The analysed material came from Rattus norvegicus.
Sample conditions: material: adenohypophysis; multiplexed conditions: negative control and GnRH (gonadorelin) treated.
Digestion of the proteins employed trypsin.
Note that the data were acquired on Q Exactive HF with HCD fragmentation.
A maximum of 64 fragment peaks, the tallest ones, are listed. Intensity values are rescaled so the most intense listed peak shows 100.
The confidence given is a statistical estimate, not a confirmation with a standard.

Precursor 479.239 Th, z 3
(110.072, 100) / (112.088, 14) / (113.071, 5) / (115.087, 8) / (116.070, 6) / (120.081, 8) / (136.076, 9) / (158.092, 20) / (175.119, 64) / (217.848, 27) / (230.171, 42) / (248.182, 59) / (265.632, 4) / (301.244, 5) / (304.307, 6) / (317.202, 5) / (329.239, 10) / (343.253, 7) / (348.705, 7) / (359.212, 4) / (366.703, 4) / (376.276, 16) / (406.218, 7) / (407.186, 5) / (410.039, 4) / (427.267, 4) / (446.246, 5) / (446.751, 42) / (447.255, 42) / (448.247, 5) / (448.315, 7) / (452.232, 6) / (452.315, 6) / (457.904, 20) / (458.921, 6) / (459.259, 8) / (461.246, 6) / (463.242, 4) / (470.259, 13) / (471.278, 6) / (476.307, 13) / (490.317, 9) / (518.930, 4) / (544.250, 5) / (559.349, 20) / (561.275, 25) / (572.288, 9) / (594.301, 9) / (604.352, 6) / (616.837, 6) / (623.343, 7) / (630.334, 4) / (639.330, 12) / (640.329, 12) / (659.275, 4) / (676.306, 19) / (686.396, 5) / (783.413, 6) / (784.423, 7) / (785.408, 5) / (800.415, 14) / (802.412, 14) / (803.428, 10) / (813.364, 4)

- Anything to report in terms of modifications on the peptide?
  Yes, this peptide carries a TMT 6/10/11-plex tag on the N-terminus and oxidation on M3.

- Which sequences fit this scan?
  (tmt)-VFM(ox)HDNSQGR
Confidence in the match: secure, 99%
Also possible: none in contention

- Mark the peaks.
  110.072  H immonium
112.088  R-NH3 immonium
120.081  F immonium
158.092  y1-NH3
175.119  y1
230.171  whole tag
301.244  a1
329.239  b1
407.186  y7 2+
448.315  a2
457.904  precursor-CH4SO 3+
476.307  b2
544.250  y5-NH3
559.349  b3-CH4SO
561.275  y5
623.343  b3
659.275  y6-NH3
676.306  y6
813.364  y7

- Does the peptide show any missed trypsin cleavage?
  None.

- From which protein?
  Serine/threonine-protein kinase mTOR (Mtor, P42346), residues 1081 to 1090.

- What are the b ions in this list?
  b1, b2 and b3.

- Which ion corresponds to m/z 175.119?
  At m/z 175.119: y1, corresponding to the last residue (R), charge 1+.